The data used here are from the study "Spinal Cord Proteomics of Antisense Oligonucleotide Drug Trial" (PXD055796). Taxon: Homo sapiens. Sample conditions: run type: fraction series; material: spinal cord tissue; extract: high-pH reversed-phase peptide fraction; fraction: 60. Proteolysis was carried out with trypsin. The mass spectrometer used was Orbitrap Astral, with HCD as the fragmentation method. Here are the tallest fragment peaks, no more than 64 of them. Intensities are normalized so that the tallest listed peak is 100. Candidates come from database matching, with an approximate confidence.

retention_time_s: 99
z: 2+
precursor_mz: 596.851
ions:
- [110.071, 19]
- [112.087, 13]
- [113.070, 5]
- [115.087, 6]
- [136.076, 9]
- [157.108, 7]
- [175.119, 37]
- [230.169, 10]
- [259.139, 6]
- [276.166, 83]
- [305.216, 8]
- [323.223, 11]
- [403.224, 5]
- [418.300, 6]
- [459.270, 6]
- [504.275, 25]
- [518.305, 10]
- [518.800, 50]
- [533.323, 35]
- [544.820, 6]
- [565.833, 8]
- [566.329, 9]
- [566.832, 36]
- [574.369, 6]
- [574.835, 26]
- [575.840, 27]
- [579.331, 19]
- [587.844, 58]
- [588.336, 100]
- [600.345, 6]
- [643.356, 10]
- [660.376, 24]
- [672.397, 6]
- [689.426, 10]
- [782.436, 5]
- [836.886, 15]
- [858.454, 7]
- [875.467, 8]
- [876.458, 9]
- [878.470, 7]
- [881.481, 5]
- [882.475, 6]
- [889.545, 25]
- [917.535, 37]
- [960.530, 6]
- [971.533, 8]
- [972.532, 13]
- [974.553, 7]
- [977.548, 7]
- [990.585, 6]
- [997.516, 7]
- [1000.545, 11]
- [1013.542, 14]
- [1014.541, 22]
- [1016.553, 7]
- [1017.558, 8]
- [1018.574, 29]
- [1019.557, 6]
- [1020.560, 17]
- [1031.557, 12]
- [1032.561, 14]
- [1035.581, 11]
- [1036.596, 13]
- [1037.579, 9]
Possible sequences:
* [TMTpro]-IDRVETR - 0.90
Monoisotopic mass: 1191.6896 Da | Intensity explained: 50% | Protein match: Cytoplasmic dynein 1 heavy chain 1 (DYNC1H1, Q14204) | Precursor neutral mass: 1191.687 Da | Residues the ladder does not order: V4-E5
Labelled peaks: 112.087 -> imm R-NH3, 157.108 -> y(1)-H2O, 175.119 -> y(1), 259.139 -> y(2)-NH3, 276.166 -> y(2), 305.216 -> tag ion, 418.300 -> b(1), 459.270 -> b(5)^2, 504.275 -> y(4), 533.323 -> b(2), 587.844 -> precursor-H2O^2, 588.336 -> precursor-NH3^2, 643.356 -> y(5)-NH3, 660.376 -> y(5), 672.397 -> b(3)-NH3, 689.426 -> b(3), 889.545 -> a(5), 917.535 -> b(5), 990.585 -> a(6), 1018.574 -> b(6)